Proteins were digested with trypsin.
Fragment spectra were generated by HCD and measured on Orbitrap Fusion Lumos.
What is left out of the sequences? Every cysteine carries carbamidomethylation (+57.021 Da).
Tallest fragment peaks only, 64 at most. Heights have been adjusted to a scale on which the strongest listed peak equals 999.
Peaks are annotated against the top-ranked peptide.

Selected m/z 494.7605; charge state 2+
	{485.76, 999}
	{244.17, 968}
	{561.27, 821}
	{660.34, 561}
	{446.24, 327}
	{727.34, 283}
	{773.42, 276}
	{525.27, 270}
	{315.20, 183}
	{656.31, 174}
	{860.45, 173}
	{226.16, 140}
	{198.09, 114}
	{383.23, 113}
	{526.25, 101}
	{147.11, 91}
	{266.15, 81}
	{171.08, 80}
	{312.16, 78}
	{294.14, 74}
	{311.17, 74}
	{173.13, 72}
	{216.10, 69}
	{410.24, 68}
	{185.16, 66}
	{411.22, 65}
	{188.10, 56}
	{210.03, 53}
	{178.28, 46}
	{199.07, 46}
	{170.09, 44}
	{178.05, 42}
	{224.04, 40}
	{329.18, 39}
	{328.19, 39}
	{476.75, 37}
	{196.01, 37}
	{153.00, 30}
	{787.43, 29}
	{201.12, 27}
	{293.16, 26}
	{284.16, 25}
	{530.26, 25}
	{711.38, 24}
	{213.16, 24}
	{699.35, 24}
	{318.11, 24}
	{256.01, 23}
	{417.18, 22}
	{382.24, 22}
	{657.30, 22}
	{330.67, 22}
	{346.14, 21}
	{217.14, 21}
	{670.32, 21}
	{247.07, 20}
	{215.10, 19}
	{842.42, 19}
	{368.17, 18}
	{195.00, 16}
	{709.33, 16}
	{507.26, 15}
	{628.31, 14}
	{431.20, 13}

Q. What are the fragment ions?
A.
m/z 147.11: y1 +K
m/z 244.17: y2 +P
m/z 315.20: y3 +A
m/z 446.24: y4 +M
m/z 561.27: y5 +D
m/z 660.34: y6 +V
m/z 330.67: y6^2
m/z 773.42: y7 +L
m/z 860.45: y8 +S
m/z 216.10: b2 +QS
m/z 329.18: b3 +L
m/z 226.16: y2-H2O
m/z 198.09: b2-H2O
m/z 199.07: b2-NH3
m/z 311.17: b3-H2O
m/z 312.16: b3-NH3
m/z 410.24: b4-H2O
m/z 411.22: b4-NH3
m/z 525.27: b5-H2O
m/z 526.25: b5-NH3
m/z 656.31: b6-H2O
m/z 727.34: b7-H2O
m/z 188.10: a2
m/z 485.76: precursor-H2O^2
m/z 173.13: int. SL-CO
m/z 185.16: int. LV-CO
m/z 201.12: int. SL
m/z 213.16: int. LV
m/z 215.10: int. VD
m/z 247.07: int. DM
m/z 318.11: int. DMA
m/z 328.19: int. LVD
m/z 346.14: int. VDM
m/z 417.18: int. VDMA

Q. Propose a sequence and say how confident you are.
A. QSLVDMAPK
Chance of being right: 99%